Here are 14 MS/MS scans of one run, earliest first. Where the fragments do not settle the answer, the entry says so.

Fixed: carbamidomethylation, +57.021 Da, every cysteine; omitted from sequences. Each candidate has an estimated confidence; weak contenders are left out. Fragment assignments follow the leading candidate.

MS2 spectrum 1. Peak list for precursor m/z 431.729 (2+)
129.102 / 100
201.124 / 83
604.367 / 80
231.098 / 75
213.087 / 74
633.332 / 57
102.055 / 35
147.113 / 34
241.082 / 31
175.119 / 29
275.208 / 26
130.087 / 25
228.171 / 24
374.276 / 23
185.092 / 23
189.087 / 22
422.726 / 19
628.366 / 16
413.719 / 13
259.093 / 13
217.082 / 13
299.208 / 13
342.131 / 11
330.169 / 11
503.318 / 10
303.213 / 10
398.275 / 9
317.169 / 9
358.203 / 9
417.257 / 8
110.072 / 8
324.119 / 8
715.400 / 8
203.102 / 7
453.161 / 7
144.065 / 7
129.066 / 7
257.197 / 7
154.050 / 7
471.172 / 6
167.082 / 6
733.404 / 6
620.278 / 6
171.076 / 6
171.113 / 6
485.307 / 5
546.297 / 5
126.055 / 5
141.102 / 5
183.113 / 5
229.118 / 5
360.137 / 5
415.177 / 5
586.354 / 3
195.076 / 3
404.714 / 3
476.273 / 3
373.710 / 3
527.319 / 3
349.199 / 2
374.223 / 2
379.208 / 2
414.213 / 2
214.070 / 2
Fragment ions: 102.055: a1, 129.102: y1-H2O, 130.087: y1-NH3, 147.113: y1, 231.098: a2, 241.082: b2-H2O, 257.197: y2-H2O, 259.093: b2, 275.208: y2, 330.169: internal-TEV, 342.131: b3-H2O, 358.203: y6-H2O++, 360.137: b3, 374.276: y3, 422.726: precursor-H2O++, 471.172: b4-H2O, 485.307: y4-H2O, 503.318: y4, 586.354: y5-H2O, 604.367: y5, 715.400: y6-H2O, 733.404: y6
Peptide call: [+42.0106]-SETEVKK
Est. probability: 90%
Modified residues: acetylation on the N-terminus
Order taken from the database: none

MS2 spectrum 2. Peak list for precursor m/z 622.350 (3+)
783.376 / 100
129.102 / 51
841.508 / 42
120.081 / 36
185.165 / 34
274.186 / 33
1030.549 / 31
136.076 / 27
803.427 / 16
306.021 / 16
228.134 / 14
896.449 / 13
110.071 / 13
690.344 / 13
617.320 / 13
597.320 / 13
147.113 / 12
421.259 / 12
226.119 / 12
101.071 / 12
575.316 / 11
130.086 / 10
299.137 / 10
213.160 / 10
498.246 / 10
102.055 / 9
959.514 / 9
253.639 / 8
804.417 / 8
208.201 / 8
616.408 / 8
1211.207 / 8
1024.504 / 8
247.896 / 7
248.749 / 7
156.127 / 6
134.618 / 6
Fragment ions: 101.071: Q immonium, 102.055: E immonium, 129.102: y1-H2O, 130.086: y1-NH3, 147.113: y1, 421.259: y7++, 498.246: b3, 597.320: b4, 616.408: y5, 783.376: b6, 841.508: y7, 896.449: b7, 1024.504: b8
Peptide call: [+26.0157]-RWEVADLQPQLKIDK
Est. probability: 75%

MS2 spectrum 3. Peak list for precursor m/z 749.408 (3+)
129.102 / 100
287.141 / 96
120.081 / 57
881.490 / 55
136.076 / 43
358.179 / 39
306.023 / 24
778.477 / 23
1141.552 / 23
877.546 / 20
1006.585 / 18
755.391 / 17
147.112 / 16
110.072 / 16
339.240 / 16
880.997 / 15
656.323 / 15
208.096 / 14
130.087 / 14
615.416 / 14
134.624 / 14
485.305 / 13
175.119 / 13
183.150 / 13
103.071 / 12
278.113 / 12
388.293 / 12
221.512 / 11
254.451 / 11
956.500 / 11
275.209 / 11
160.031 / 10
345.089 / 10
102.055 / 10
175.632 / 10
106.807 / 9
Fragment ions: 102.055: E immonium, 129.102: y1-H2O, 130.087: y1-NH3, 136.076: Y immonium, 147.112: y1, 275.209: y2, 278.113: internal-YN, 287.141: b2, 339.240: internal-PLK, 358.179: b3, 388.293: y3, 615.416: y5, 656.323: internal-PLKDSD, 778.477: y6, 877.546: y7, 880.997: y15++, 1006.585: y8, 1141.552: b10
Peptide call: [+42.0106]-MLAQPLKDSDVEVYNIIKK
Est. probability: 85%
Modified residues: acetylation on the N-terminus
Order taken from the database: M1-L2, P5-D10, N15-I16

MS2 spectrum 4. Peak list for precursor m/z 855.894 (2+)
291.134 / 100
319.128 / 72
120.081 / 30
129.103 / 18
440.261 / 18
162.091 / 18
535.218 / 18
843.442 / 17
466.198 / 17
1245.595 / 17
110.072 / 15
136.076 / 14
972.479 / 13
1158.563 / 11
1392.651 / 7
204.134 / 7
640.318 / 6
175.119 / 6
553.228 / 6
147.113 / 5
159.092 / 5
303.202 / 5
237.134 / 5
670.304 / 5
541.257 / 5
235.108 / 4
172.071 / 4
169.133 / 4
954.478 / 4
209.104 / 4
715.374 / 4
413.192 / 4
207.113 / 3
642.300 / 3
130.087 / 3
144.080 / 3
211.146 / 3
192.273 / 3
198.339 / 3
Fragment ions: 110.072: H immonium, 120.081: F immonium, 129.103: y1-H2O, 130.087: y1-NH3, 136.076: Y immonium, 147.113: y1, 159.092: W immonium, 204.134: y2, 207.113: internal-FS-CO, 235.108: internal-FS, 237.134: internal-HV, 291.134: a2, 303.202: y3, 319.128: b2, 413.192: internal-FQH, 440.261: y4, 466.198: b3, 535.218: b4-H2O, 553.228: b4, 843.442: y8, 954.478: y9-H2O, 972.479: y9, 1158.563: y10, 1245.595: y11, 1392.651: y12
Peptide call: [+26.0157]-EYFSWEGAFQHVGK
Est. probability: 90%
Modified residues: an acetaldehyde adduct on the N-terminus
Order taken from the database: E1-Y2, G7-Q10

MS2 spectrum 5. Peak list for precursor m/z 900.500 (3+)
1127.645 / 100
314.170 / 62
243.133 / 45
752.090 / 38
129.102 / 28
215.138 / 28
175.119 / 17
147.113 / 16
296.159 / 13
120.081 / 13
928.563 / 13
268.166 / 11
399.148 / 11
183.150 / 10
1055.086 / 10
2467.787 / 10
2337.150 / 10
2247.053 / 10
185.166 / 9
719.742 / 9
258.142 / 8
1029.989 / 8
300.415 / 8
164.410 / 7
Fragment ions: 120.081: F immonium, 129.102: y1-H2O, 147.113: y1, 215.138: a2, 243.133: b2, 258.142: y2-H2O, 296.159: b3-H2O, 314.170: b3, 399.148: internal-PGED, 928.563: y15++, 1127.645: y9
Peptide call: ELAMPGEDLKFNLILRQPMILEK as its M+1 isotope
Est. probability: 60%

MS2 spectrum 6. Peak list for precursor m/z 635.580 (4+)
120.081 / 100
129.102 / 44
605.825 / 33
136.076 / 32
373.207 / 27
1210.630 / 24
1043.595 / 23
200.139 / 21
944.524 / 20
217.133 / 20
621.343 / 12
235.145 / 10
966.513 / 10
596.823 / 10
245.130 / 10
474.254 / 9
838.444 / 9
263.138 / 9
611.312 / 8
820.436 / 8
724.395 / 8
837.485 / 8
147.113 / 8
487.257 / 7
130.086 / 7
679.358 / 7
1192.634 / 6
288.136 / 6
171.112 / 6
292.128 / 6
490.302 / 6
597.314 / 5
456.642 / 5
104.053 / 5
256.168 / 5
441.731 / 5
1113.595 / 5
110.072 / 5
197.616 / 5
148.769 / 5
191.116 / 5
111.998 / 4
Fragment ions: 104.053: M immonium, 110.072: H immonium, 120.081: F immonium, 129.102: y1-H2O, 130.086: y1-NH3, 136.076: Y immonium, 147.113: y1, 235.145: internal-VY-CO, 263.138: internal-VY, 292.128: internal-GFS, 373.207: y3, 474.254: y4, 487.257: internal-PFEL, 490.302: internal-KVYV, 596.823: y10-H2O++, 597.314: y10-NH3++, 605.825: y10++, 611.312: y5, 621.343: b5, 679.358: y11++, 724.395: y6, 837.485: y7, 966.513: y8, 1113.595: y9, 1192.634: y10-H2O, 1210.630: y10
Peptide call: MKVYVPTGFSAFPFELLHTPEK as its M+1 isotope
Est. probability: 99%
Modified residues: none
Order taken from the database: M1-V5, P6-A11, P20-E21

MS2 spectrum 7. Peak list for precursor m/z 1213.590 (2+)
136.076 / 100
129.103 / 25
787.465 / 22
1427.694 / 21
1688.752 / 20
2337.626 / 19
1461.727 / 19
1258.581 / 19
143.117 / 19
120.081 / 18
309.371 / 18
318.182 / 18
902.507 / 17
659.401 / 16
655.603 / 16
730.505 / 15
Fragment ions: 120.081: F immonium, 129.103: y1-H2O, 136.076: Y immonium, 143.117: a2, 318.182: internal-FGL, 659.401: y6, 787.465: y7, 902.507: y8, 1427.694: y12
Peptide call: GIYSFGLMETNFYDQAEKLAK as its M+1 isotope
Est. probability: 55%

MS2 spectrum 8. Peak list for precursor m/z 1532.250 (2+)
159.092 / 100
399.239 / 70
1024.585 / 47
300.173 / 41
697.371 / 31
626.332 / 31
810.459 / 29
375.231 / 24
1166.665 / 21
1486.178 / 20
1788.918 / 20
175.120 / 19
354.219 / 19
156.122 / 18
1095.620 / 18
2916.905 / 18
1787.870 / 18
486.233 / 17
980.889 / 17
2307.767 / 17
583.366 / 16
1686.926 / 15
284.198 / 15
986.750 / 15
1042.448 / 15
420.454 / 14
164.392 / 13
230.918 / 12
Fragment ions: 159.092: W immonium, 175.120: y1, 375.231: y3, 399.239: b3, 486.233: internal-WLAD, 583.366: b5, 626.332: y5, 697.371: y6, 810.459: y7, 1024.585: y9, 1095.620: y10, 1166.665: y11
Peptide call: VLWLADCDVSDSSCSSLAATLLANHSLR as its M+2 isotope
Est. probability: 90%
Modified residues: only the fixed ones
Order taken from the database: V1-W3, L4-A5, D6-L17, T20-L21, N24-H25, S26-L27

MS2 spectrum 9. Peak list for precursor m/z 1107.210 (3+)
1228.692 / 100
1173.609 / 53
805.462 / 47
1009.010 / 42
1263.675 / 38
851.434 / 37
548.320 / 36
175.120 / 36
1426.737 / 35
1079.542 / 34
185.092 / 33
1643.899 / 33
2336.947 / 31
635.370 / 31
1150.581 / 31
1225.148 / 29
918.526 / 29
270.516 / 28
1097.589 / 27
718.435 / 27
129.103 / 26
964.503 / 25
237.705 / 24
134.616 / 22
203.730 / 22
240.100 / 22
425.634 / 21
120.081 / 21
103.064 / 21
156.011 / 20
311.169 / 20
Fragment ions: 120.081: F immonium, 175.120: y1, 635.370: y5, 851.434: y7, 964.503: y8, 1009.010: y18++, 1079.542: y9, 1150.581: y10, 1225.148: y22++, 1263.675: y11
Peptide call: NGTTTACYFATIHTDSSLLLADITDKFGQR as its M+2 isotope
Est. probability: 60%
Not ruled out: N[+0.9840]GTTTACYFATIHTDSSLLLADITDKFGQR as its M+1 isotope, probability 25%

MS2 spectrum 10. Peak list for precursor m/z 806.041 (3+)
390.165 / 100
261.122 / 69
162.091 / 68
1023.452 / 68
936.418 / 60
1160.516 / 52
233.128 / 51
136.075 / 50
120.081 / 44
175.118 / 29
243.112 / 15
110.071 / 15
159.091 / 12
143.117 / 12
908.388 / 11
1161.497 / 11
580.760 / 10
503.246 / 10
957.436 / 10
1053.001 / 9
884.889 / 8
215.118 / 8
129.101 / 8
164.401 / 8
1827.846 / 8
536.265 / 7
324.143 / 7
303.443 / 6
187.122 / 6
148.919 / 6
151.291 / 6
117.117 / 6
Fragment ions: 110.071: H immonium, 120.081: F immonium, 136.075: Y immonium, 159.091: W immonium, 162.091: a1, 175.118: y1, 233.128: a2, 243.112: b2-H2O, 261.122: b2, 324.143: internal-WH, 390.165: b3, 503.246: b4, 580.760: y9++, 936.418: y7, 957.436: y15++, 1023.452: y8, 1160.516: y9
Peptide call: [+42.0106]-FAELVYTGFWHSPECEFVR
Est. probability: 35%

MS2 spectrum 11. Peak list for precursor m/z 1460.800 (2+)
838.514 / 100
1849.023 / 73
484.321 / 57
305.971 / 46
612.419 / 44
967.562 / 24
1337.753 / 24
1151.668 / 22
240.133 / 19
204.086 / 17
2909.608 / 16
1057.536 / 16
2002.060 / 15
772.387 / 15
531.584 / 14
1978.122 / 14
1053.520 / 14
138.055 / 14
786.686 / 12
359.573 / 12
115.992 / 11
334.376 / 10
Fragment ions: 240.133: b3, 484.321: y4, 612.419: y5, 772.387: b9, 838.514: y7, 967.562: y8, 1053.520: b12-H2O, 1151.668: y10, 1337.753: y11, 1849.023: y16, 1978.122: y17
Peptide call: APALGGSFAGLEPMGLLWALEPEKPLVR as its M+1 isotope
Est. probability: 90%
Modified residues: none
Order taken from the database: A1-A3, L4-A9, G10-L11, P13-L17, A19-L20, P22-E23, P25-R28

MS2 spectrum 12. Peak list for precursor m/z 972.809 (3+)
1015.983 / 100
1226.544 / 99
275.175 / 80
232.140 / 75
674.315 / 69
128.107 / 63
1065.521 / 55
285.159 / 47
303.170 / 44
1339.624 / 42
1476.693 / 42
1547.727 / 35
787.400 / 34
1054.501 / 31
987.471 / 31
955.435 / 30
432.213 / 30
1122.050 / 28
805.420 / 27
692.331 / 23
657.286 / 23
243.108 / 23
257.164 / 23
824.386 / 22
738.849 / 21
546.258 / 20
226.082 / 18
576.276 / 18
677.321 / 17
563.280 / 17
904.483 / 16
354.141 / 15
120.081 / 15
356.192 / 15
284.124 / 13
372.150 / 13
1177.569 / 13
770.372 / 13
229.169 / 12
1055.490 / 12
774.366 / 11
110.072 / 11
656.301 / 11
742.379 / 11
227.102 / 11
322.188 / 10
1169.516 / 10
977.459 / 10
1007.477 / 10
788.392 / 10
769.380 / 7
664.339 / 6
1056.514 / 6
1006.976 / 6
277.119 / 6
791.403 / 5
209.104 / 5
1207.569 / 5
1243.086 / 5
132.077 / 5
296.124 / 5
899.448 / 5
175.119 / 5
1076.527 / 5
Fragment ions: 110.072: H immonium, 120.081: F immonium, 128.107: a1, 175.119: y1, 209.104: internal-AH, 227.102: internal-PE, 232.140: y2, 243.108: internal-NQ, 275.175: a2, 277.119: internal-FE, 284.124: internal-GPE, 285.159: b2-H2O, 303.170: b2, 322.188: internal-IAH, 354.141: internal-ENQ-H2O, 356.192: internal-NQL, 372.150: internal-ENQ, 432.213: b3, 546.258: b4, 576.276: y6, 656.301: b5-H2O, 657.286: b5-NH3, 674.315: b5, 677.321: y7, 738.849: y14++, 769.380: b6-H2O, 770.372: b6-NH3, 774.366: y15++, 787.400: b6, 824.386: y8, 955.435: y9, 987.471: y19++, 1006.976: y20-H2O++, 1007.477: y20-NH3++, 1015.983: y20++, 1054.501: y10, 1056.514: y21-H2O++, 1065.521: y21++, 1122.050: y22++, 1169.516: y11, 1177.569: y23-NH3++, 1226.544: y12, 1339.624: y13, 1476.693: y14, 1547.727: y15
Peptide call: [+42.0106]-LFENQLVGPESIAHIGDVMFTGTADGR
Est. probability: 65%

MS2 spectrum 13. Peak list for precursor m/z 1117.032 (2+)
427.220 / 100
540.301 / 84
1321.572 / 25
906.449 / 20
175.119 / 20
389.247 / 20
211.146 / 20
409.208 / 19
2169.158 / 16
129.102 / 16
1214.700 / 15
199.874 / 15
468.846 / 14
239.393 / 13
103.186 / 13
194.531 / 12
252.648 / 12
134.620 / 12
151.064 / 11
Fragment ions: 175.119: y1, 211.146: b2, 389.247: y3, 409.208: b4-H2O, 427.220: b4, 540.301: b5, 906.449: y8, 1321.572: y11
Peptide call: [+26.0157]-LASEILMQNWDAAMEDLTR
Est. probability: 40%

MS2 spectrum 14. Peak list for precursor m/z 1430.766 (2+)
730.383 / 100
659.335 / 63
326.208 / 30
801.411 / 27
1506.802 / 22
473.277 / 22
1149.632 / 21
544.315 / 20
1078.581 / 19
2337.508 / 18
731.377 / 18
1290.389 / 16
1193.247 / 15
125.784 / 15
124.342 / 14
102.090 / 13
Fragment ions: 326.208: b3, 473.277: b4, 544.315: b5, 659.335: b6, 730.383: b7, 801.411: b8, 1078.581: y10, 1149.632: y11
Peptide call: [+42.0106]-IVAFADAAVEPIDFPIAPVYAASMVLK
Est. probability: 40%

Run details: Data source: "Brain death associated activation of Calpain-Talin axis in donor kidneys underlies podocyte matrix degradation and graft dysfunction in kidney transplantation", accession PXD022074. Sample source (organism): Homo sapiens. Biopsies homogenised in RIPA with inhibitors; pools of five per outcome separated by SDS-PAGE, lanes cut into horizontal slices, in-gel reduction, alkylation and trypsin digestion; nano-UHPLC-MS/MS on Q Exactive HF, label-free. Experimental condition: run type: fraction series; material: kidney cortex biopsy, pooled; fraction: gel slice 14. Protease used: trypsin. Acquired on Q Exactive HF.